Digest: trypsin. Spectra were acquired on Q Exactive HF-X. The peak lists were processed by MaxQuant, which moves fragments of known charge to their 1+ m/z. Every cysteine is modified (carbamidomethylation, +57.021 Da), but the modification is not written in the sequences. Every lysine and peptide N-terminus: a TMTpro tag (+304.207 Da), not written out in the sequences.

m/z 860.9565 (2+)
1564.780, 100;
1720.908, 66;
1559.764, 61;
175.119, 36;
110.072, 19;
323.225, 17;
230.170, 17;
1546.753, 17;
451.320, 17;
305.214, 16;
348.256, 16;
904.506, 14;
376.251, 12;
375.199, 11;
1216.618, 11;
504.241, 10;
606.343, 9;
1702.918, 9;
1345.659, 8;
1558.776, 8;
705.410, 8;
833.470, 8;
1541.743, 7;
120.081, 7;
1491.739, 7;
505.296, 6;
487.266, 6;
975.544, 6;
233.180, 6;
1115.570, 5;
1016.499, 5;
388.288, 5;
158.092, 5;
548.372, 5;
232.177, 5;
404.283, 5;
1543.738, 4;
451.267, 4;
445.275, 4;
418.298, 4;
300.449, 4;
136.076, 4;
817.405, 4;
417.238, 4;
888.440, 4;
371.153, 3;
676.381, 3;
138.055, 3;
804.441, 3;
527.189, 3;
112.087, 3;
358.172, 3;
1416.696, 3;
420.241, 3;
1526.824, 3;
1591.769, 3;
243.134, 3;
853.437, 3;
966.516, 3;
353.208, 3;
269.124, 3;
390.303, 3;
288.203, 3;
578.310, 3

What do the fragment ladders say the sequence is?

For precursor m/z 860.9565 and charge 2+: neutral mass 1719.898 Da.

Series: y; read from: C-terminus; start: water plus a proton (19.018):
y1 175.119: +156.101 = R
y3 375.199: +200.080 = a mass that would fit A + E
y4 504.241: +129.042 = E
y 817.405: +313.164 = residues left unassigned
y 888.440: +71.035 = A
y 1016.499: +128.059 = Q
y 1115.570: +99.071 = V
y 1216.618: +101.048 = T
y 1345.659: +129.041 = E
Step from the final y ion to the whole peptide (MH+): 375.25 = A with the terminal +304.21

Beginning at a proton (1.007), read the b ions from the N-terminus:
b1 376.251: +375.244 = A with the terminal +304.21
b2 505.296: +129.045 = E
b3 606.343: +101.047 = T
b4 705.410: +99.067 = V
b5 833.470: +128.060 = Q
b6 904.506: +71.036 = A
b7 975.544: +71.038 = A

Between the cleavages of b 975.544 and y 504.241, by the precursor mass: 242.13 = a mass that would fit E + L/I

Result: AETVQAA<gap 242.13>E<gap 200.080>R, incomplete where a mass is shown.

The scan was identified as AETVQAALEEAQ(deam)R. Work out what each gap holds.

242.13 Da is LE, whose residues add up to 242.127.
200.080 Da is AQ(deam), whose residues add up to 200.080.
The peptide's calculated mass is 1719.896 Da.

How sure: firm, 98%
Interpreted peaks: precursor (1720.908), y1 (175.119), tag ion (305.214), a1 (348.256), b6 (904.506), b1 (376.251), y3 (375.199), y11 (1216.618), y4 (504.241), b3 (606.343), y12 (1345.659), b4 (705.410), b5 (833.470), b2 (505.296), b7 (975.544), y10 (1115.570), y9 (1016.499), y1-NH3 (158.092), y7 (817.405), y8 (888.440), imm R-NH3 (112.087), y3-NH3 (358.172)